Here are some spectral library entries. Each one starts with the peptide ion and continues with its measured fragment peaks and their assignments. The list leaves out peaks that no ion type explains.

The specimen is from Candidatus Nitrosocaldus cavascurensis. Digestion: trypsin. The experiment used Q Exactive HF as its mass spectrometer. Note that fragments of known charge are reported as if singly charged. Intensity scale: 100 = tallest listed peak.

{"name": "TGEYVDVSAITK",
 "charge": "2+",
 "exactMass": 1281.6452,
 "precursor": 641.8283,
 "mz_values": [102.055, 129.102, 130.086, 131.081, 136.076, 147.113, 159.076, 187.071, 215.103, 230.150, 235.144, 248.160, 260.124, 263.138, 265.118, 270.108, 288.119, 293.112, 350.135, 361.244, 373.171, 378.165, 423.189, 432.281, 451.181, 519.314, 618.381, 632.817, 733.408, 832.477, 995.540, 1124.578],
 "intensity_values": [29, 14, 6, 21, 27, 13, 75, 17, 6, 6, 10, 22, 8, 6, 12, 8, 86, 17, 8, 15, 14, 6, 10, 11, 18, 30, 27, 5, 100, 71, 49, 10],
 "assignment": ["imm E", "y1-H2O", "y1-NH3", "a2", "imm Y", "y1", "b2", "internal-GE", "internal-VD", "y2-H2O", "internal-YV-CO", "y2", "a3", "internal-YV", "internal-EY-CO", "b3-H2O", "b3", "internal-EY", "internal-GEY", "y3", "internal-DVSA", "internal-YVD", "a4", "y4", "b4", "y5", "y6", "precursor-H2O^2", "y7", "y8", "y9", "y10"]}
Confidence in the match: 99%